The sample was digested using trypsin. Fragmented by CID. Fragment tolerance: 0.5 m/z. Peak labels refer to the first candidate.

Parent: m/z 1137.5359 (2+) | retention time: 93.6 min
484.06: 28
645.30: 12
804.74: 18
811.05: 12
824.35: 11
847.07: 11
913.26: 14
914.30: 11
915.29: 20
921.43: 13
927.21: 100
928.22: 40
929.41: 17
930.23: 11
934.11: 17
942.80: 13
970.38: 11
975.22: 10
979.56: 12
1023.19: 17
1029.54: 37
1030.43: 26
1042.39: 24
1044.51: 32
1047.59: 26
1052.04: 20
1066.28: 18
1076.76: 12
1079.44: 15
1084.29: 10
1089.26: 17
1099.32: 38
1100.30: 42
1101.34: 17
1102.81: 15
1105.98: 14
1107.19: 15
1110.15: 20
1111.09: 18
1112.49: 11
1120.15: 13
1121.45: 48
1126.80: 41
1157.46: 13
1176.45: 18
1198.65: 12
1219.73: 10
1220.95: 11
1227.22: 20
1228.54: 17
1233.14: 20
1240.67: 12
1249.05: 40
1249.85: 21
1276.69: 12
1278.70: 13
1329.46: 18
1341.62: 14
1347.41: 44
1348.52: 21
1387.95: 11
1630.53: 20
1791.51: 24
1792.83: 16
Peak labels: {"y4": 484.06, "y7 +PWC[Carbamidomethyl]": 927.21, "y8 +D": 1042.39, "y9 +G": 1099.32, "y10 +Q": 1227.22, "b8": 934.11, "b12": 1347.41, "b14 +PW": 1630.53, "b10-H2O": 1157.46, "b12-H2O": 1329.46, "y7 isotope": 928.22, "b12 isotope": 1348.52}
Putative peptide: ASLSFWELLQGDPWC[Carbamidomethyl]PDPR
Match probability: 90%
Modified residues: carbamidomethylation on C15 | Intensity explained: 29% | Bond coverage: 7 of 18 | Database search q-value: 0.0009 | Neutral mass: 2273.057 Da